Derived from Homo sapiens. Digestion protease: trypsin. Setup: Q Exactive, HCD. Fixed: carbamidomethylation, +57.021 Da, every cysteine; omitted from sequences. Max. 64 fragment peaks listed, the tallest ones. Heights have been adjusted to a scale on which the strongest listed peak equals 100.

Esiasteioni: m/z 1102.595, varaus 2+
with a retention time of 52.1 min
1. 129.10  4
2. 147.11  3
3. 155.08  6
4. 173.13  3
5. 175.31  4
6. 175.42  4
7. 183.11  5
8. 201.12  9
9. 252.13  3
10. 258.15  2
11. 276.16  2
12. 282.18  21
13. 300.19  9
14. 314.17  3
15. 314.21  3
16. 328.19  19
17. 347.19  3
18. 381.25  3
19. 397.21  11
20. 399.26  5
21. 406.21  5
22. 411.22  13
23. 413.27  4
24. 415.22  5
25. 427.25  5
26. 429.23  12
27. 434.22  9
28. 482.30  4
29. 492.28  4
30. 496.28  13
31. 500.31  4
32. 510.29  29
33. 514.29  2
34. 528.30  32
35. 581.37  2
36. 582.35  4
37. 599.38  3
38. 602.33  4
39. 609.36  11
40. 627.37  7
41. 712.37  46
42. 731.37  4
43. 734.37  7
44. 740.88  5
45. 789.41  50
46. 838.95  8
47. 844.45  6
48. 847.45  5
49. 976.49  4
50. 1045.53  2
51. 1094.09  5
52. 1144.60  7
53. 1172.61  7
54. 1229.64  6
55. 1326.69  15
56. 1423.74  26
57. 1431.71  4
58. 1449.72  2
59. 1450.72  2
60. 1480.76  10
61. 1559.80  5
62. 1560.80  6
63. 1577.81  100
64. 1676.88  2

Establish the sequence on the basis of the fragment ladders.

Neutral mass 2203.175 Da (precursor m/z 1102.595, 2+).

Beginning at water plus a proton (19.018), read the y ions from the C-terminus:
y1 147.11: +128.09 = K
y2 276.16: +129.05 = E
y3 347.19: +71.03 = A
y4 434.22: +87.03 = S
y ion 734.37: +300.15 = an unassigned stretch
y ion 847.45: +113.08 = L/I
y ion 976.49: +129.04 = E
y ion 1172.61: +196.12 = possibly P + V
y ion 1229.64: +57.03 = G
y ion 1326.69: +97.05 = P
y ion 1423.74: +97.05 = P
y ion 1480.76: +57.02 = G
y ion 1577.81: +97.05 = P
y ion 1676.88: +99.07 = V
From: last y ion; to: whole peptide (MH+); difference: 527.30 = an unassigned stretch

From the N-terminus, the b series, with one proton (1.007) as its origin:
b2 201.12: +200.11 = possibly L/I + S, or T + V
b3 300.19: +99.07 = V
b4 413.27: +113.08 = L/I
b5 528.30: +115.03 = D
b6 627.37: +99.07 = V

The steps fix {200.11}VLDVPGPPG{196.12}EL{300.15}SAEK, where a mass stands for residues that they leave open. L stands for leucine or isoleucine, which have the same mass.

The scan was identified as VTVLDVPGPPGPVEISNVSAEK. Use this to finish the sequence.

Gap 200.11 -> VT (200.116)
Gap 196.12 -> PV (196.121)
Gap 300.15 -> SNV (300.143)
Calculated mass 2203.174 Da; observed 2203.175 Da.

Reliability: very strong, 99%
Assignments: y1-H2O (129.10), y1 (147.11), PG internal (155.08), a2 (173.13), b2-H2O (183.11), b2 (201.12), PGP internal (252.13), y2-H2O (258.15), y2 (276.16), b3-H2O (282.18), b3 (300.19), TVL internal (314.21), VLD internal (328.19), y3 (347.19), PGPPG internal (406.21), b4 (413.27), VLDV internal (427.25), TVLD internal (429.23), y4 (434.22), a5 (500.31), b5-H2O (510.29), b5 (528.30), a6 (599.38), b6-H2O (609.36), b6 (627.37), y14++ (712.37), y7 (734.37), y15++ (740.88), y16++ (789.41), y17++ (838.95), y8 (847.45), y9 (976.49), y11 (1172.61), y12 (1229.64), y13 (1326.69), y14 (1423.74), y15 (1480.76), y16-H2O (1559.80), y16-NH3 (1560.80), y16 (1577.81), y17 (1676.88)